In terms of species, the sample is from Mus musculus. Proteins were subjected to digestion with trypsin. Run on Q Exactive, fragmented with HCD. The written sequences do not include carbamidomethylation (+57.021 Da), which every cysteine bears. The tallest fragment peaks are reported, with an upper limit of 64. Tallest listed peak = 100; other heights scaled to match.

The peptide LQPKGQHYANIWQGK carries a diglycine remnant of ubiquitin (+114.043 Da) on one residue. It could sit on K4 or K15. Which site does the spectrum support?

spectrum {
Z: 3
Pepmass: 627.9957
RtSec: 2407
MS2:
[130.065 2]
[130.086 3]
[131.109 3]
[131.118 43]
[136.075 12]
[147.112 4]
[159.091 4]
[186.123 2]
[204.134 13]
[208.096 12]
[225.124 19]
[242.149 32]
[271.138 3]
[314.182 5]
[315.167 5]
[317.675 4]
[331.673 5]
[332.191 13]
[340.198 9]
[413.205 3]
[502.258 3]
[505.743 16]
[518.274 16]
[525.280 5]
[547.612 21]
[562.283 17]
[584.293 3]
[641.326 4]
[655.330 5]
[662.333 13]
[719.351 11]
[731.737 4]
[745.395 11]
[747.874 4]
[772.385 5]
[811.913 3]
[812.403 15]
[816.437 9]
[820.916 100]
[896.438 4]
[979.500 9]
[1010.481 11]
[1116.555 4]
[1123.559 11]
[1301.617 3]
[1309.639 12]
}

The residue carrying it is K4: LQPK(+114.04)GQHYANIWQGK. On the basis of y2 at 204.134, y3 at 332.191 and y4 at 518.274, the site that fits is K4, not K15.

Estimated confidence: very strong
Peak labels:
| m/z | ion |
|---|---|
| 130.086 | y1-NH3 |
| 136.075 | imm. Y |
| 147.112 | y1 |
| 159.091 | imm. W |
| 186.123 | y2-H2O |
| 204.134 | y2 |
| 225.124 | b2-NH3 |
| 242.149 | b2 |
| 314.182 | y3-H2O |
| 315.167 | y3-NH3 |
| 332.191 | y3 |
| 340.198 | int. PK(+114.04) |
| 518.274 | y4 |
| 525.280 | int. QPK(+114.04)G |
| 547.612 | y13^3 |
| 662.333 | int. PK(+114.04)GQH |
| 745.395 | y6 |
| 772.385 | y12^2 |
| 812.403 | y13-NH3^2 |
| 816.437 | y7 |
| 820.916 | y13^2 |
| 979.500 | y8 |
| 1116.555 | y9 |
| 1301.617 | y11 |